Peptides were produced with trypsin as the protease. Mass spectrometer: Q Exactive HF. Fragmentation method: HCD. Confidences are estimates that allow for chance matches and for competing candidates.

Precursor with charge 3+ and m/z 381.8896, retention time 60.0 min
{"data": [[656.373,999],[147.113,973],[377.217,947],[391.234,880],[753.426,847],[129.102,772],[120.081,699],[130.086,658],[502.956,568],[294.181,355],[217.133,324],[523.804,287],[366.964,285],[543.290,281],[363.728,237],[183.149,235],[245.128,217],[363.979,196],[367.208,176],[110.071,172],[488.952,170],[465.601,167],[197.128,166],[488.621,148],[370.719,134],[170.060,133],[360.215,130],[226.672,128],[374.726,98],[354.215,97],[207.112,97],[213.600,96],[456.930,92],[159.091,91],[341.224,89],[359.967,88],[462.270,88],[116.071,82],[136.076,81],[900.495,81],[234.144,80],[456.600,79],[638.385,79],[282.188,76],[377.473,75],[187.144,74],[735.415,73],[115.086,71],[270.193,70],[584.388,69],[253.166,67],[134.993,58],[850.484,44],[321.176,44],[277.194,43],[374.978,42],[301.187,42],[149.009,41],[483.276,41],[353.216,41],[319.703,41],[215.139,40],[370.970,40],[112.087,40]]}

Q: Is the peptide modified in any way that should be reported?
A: Negative.

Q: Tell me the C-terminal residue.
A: Lysine, K.

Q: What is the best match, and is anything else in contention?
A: PLRITGDPFK
Estimated confidence: secure
Runners-up: none close

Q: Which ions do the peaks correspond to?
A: [(147.11, "y1"), (294.18, "y2"), (391.23, "y3"), (523.80, "y9 2+"), (319.70, "b6 2+"), (753.43, "b7"), (377.22, "b7 2+"), (850.48, "b8"), (129.10, "y1-H2O"), (130.09, "y1-NH3"), (282.19, "b5-H2O 2+"), (735.42, "b7-H2O"), (183.15, "a2"), (187.14, "internal IT-CO"), (197.13, "internal IT-H2O"), (215.14, "internal IT"), (217.13, "internal PF-CO"), (245.13, "internal PF"), (270.19, "internal LR"), (112.09, "immonium R-NH3"), (120.08, "immonium F")]

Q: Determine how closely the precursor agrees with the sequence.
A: Theoretical m/z = 381.8889, thus error = +1.9 ppm.

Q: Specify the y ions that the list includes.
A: y1, y2, y3 and y9.

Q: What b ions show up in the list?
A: b6, b7 and b8.

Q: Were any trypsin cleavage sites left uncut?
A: 1, C-terminal to R3.